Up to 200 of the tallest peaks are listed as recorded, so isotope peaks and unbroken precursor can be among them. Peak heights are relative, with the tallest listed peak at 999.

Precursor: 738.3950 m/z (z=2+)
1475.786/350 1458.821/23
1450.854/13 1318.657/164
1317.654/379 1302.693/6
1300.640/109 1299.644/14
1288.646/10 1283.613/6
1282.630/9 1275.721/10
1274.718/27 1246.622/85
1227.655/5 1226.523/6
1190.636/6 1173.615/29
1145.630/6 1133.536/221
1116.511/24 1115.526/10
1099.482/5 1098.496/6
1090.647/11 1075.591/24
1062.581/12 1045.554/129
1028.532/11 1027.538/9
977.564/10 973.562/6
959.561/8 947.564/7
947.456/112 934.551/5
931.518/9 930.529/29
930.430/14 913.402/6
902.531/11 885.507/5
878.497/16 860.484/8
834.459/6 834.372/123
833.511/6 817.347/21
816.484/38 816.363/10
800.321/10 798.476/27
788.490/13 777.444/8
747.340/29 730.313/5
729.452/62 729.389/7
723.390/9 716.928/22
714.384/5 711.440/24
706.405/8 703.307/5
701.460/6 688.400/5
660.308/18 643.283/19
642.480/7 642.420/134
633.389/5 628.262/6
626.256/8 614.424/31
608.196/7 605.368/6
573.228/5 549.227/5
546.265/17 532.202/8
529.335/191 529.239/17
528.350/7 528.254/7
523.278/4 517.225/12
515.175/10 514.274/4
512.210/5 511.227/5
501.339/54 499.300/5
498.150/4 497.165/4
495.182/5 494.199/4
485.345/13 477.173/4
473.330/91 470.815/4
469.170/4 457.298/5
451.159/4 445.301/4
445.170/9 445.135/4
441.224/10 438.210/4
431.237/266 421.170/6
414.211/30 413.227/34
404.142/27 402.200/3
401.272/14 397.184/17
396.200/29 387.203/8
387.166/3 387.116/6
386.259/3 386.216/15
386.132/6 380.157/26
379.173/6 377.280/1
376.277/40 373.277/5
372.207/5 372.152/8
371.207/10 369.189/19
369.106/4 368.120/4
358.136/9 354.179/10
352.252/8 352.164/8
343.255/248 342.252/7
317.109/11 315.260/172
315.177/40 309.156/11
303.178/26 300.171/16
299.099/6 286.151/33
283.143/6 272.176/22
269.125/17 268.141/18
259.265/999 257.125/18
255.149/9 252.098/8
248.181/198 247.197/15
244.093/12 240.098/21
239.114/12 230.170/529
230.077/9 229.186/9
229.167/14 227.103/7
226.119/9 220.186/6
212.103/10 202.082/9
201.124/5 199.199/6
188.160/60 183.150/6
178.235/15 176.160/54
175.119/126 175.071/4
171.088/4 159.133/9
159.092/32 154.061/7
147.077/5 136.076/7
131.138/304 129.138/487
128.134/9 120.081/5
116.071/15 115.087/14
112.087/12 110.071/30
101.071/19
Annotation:
y1: 175.119
y2: 303.178
y3: 431.237
y4: 546.265
y5: 660.308
y6: 747.340
y7: 834.372
y8: 947.456
y9: 1133.536
b1: 343.255
b2: 529.335
b3: 642.420
b4: 729.452
b5: 816.484
b6: 930.529
b7: 1045.554
b8: 1173.615
y2-NH3: 286.151
y3-H2O: 413.227
y3-NH3: 414.211
y4-H2O: 528.254
y4-NH3: 529.239
y5-NH3: 643.283
y6-NH3: 730.313
y7-H2O: 816.363
y7-NH3: 817.347
y8-NH3: 930.430
y9-H2O: 1115.526
y9-NH3: 1116.511
b4-H2O: 711.440
b5-H2O: 798.476
b7-H2O: 1027.538
b7-NH3: 1028.532
a1: 315.260
a2: 501.339
a3: 614.424
a4: 701.460
a5: 788.490
a6: 902.531
precursor-H2O²⁺: 729.389
precursor: 1475.786
int(SND-H2O): 299.099
int(SND): 317.109
int(NDQ): 358.136
int(DQQ): 372.152
int(WLS): 387.203
int(LSSN): 402.200
int(SSND): 404.142
int(SNDQ): 445.170
imm(Q): 101.071
imm(R-NH3): 112.087
imm(W): 159.092
cleaved tag: 230.170
reporter: 128.134
reporter: 129.138
reporter: 131.138
Candidate sequences:
* [+229.1629]-LWLSSNDQQR	99%
Elemental formula: C61[13C]4H103N18[15N]O20; Backbone bonds with an ion: 9 of 9; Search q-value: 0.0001; From protein: Uncharacterized protein YtzC (ytzC, O32073); Taxon: Bacillus subtilis; Observed mass: 1474.775 Da

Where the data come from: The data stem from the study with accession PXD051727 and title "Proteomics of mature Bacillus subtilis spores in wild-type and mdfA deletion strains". Derived from Bacillus subtilis PY79. Sample details: strain: PY79; material: mature spores; extract: high pH reversed-phase peptide fraction; fraction: 6. Enzyme used for proteolysis: trypsin. Acquisition was done on Orbitrap Fusion.